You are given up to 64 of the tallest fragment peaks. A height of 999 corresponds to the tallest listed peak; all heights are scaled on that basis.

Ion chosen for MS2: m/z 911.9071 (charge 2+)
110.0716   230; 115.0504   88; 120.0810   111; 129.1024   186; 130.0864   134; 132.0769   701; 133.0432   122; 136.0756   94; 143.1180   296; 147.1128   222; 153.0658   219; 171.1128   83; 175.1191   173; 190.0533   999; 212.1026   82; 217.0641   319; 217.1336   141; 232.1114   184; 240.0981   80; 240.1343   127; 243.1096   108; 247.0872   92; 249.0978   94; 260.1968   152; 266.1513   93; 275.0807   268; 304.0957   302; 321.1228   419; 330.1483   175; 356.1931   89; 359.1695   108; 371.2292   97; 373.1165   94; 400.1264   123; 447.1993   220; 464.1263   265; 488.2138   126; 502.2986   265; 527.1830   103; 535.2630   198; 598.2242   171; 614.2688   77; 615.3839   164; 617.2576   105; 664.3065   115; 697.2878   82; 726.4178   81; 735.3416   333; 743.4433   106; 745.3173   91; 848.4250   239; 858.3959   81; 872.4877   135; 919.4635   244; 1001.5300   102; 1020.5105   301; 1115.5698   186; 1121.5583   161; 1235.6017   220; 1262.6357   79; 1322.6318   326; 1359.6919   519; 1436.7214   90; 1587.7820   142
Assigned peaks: imm. F at 120.08; y1-H2O at 129.10; y1-NH3 at 130.09; imm. C(cam) at 133.04; y1 at 147.11; b1 at 190.05; b2-CH4SO at 240.10; y2 at 260.20; b2 at 304.10; int. QLN at 356.19; int. PFN at 359.17; y3-NH3 at 371.23; b3-CH4SO at 400.13; b3 at 464.13; int. PFNE at 488.21; y4 at 502.30; y5 at 615.38; int. PFNEE at 617.26; y6-NH3 at 726.42; y6 at 743.44; int. PFNEEQ at 745.32; y7 at 872.49; y8 at 1001.53; y9 at 1115.57; y10 at 1262.64; y11 at 1359.69
Best match: [+42.0106]-M[+15.9949]NC[+57.0215]PFNEEQLNQLK (99%)
PTMs: acetylation on the N-terminus, oxidation on M1 and carbamidomethylation on C3
Molecular formula: C76H119N21O27S2
Calculated monoisotopic mass: 1821.8026 Da
Mass error: -1.6 ppm
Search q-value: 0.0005

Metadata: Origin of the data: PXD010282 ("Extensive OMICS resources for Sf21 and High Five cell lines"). The study's record names Spodoptera frugiperda and Trichoplusia ni. Sample conditions: strain: Sf21; material: cells; extract: tryptic peptides, high pH reversed-phase prefractionated; method: MaxQuant Andromeda peak list, HCD FTMS. Proteins were subjected to digestion with trypsin. The peak lists were processed by MaxQuant, which moves fragments of known charge to their 1+ m/z.